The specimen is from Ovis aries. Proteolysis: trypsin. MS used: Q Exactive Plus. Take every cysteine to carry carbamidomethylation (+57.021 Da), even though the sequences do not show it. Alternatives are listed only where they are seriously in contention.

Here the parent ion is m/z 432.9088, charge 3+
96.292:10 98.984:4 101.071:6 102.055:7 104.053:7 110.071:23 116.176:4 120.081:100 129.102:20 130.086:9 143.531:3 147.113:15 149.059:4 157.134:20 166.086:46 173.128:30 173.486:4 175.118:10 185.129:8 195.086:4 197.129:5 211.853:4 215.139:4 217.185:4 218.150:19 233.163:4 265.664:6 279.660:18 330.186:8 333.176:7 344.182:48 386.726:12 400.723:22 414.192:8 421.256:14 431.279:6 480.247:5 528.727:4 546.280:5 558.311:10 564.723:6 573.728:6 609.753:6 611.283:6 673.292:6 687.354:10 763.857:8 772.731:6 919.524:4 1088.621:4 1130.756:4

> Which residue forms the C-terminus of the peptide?
Phenylalanine, i.e. F.

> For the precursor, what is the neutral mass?
1295.705 Da, from (m/z − 1.00728) × 3.

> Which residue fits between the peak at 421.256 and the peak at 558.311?
That is a gap of 137.055, so it matches histidine (H) (residue mass 137.059).

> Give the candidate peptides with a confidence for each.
{"HGLIHELFIAF": "secure"}

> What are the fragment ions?
imm. F: 120.081
b6++: 344.182
y1: 166.086
imm. H: 110.071
b7++: 400.723
int. IA-CO: 157.134
b5++: 279.660
b4: 421.256
b6: 687.354
b5: 558.311
int. IA: 185.129
imm. E: 102.055
b2: 195.086

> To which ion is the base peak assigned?
m/z: 120.081 | Ion: imm. F | Description: the immonium ion of phenylalanine